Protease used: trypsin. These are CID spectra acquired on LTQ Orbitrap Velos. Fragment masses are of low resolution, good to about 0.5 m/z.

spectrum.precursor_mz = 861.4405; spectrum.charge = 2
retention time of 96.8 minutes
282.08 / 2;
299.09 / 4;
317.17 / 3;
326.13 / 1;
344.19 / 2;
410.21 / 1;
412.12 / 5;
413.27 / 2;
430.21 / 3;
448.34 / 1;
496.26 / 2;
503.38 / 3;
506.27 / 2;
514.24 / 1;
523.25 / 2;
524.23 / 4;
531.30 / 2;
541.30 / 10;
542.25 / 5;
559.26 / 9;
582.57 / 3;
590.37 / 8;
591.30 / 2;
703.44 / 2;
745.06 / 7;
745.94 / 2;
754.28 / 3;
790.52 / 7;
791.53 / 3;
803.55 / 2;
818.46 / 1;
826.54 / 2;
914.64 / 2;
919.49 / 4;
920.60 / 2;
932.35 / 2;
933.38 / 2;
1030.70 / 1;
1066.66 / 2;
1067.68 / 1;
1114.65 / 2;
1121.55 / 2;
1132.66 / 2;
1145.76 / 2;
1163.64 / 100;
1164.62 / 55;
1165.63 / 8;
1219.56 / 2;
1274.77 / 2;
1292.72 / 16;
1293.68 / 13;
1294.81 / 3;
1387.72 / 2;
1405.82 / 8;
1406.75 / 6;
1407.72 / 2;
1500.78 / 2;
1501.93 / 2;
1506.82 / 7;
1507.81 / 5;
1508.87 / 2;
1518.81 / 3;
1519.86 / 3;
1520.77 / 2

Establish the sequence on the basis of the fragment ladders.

The precursor has m/z 861.4405 and charge 2+, which gives a neutral mass of 1720.866 Da.

In the y series, reading runs from the C-terminus and begins at water plus a proton (19.018):
y(n) 503.38: +484.36 = an open gap
y(n) 590.37: +86.99 = S
y(n) 703.44: +113.07 = L/I
y(n) 790.52: +87.08 = S
y(n) 919.49: +128.97 = E
y(n) 1066.66: +147.17 = F
y(n) 1163.64: +96.98 = P
y(n) 1292.72: +129.08 = E
y(n) 1405.82: +113.10 = L/I
y(n) 1506.82: +101.00 = T
The last y ion falls 215.05 short of MH+, which corresponds to a gap that fits K/Q + S, or N + T (order open)

Starting from a proton (1.007), the b series reads from the N-terminus:
b(n) 430.21: +429.20 = an open gap
b(n) 559.26: +129.05 = E
b(n) 1132.66: +573.40 = an open gap
b(n) 1518.81: +386.15 = an open gap
Beyond the last b ion, up to the whole peptide (MH+, less water): 185.05 = a gap that fits A + N, or G + K/Q (order open)

Given the precursor mass, the b ion at 1518.81 and the y ion at 503.38 break bonds that are 299.31 apart: a gap that fits L/I + W (order open)

So far the sequence reads [215.05 Da]TLEPFESLS[299.31 Da][185.05 Da], with masses in place of the unread parts. L = Leu or Ile.

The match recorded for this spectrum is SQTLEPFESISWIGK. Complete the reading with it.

- SQ: calculated 215.091, observed 215.05
- WI: calculated 299.163, observed 299.31
- GK: calculated 185.116, observed 185.05
Total: 1720.867 Da calculated, 1720.866 Da from the precursor.

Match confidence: high, 99%
Fragment ions:
y4	503.38
y5	590.37
y6	703.44
y7	790.52
y8	919.49
y9	1066.66
y10	1163.64
y10^2+	582.57
y11	1292.72
y12	1405.82
y13	1506.82
b4	430.21
b5	559.26
b10	1132.66
b13	1518.81
y13-H2O^2+	745.06
b3-H2O	299.09
b4-H2O	412.12
b5-H2O	541.30
b13-H2O	1500.78
y5 M+1	591.30
y7 M+1	791.53
y8 M+1	920.60
y9 M+1	1067.68
y10 M+1	1164.62
y11 M+1	1293.68
y12 M+1	1406.75
b13-H2O M+1	1501.93
y13 M+1	1507.81
b13 M+1	1519.86